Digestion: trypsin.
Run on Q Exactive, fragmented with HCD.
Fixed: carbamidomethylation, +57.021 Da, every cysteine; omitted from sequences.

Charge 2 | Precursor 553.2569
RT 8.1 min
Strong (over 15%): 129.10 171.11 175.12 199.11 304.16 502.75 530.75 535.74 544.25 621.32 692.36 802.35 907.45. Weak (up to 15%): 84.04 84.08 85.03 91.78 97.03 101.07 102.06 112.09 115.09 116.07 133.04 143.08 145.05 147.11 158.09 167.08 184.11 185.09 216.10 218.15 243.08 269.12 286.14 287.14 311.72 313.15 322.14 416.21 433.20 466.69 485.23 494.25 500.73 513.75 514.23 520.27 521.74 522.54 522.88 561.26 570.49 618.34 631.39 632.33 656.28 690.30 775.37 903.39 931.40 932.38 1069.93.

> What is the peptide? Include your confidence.
QMREQEER (confidence 98%)

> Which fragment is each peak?
Imm-E-18: 84.04
a1: 101.07
Imm-E: 102.06
Imm-R-17: 112.09
y1-17: 158.09
y1: 175.12
b2-17: 243.08
y2-17: 287.14
y2: 304.16
b3: 416.21
y3: 433.20
p-18^2+: 544.25
y4: 561.26
b5-17: 656.28
y5: 690.30
b6: 802.35
a7: 903.39
b7: 931.40
Further peaks fit a co-eluting peptide: TPSQATSSQAK (2+, m/z 553.28): y1 147.11, b2 199.11, y2 218.15, b3 286.14, b5 485.23, y5 520.27, y6 621.32, y7 692.36, y9 907.45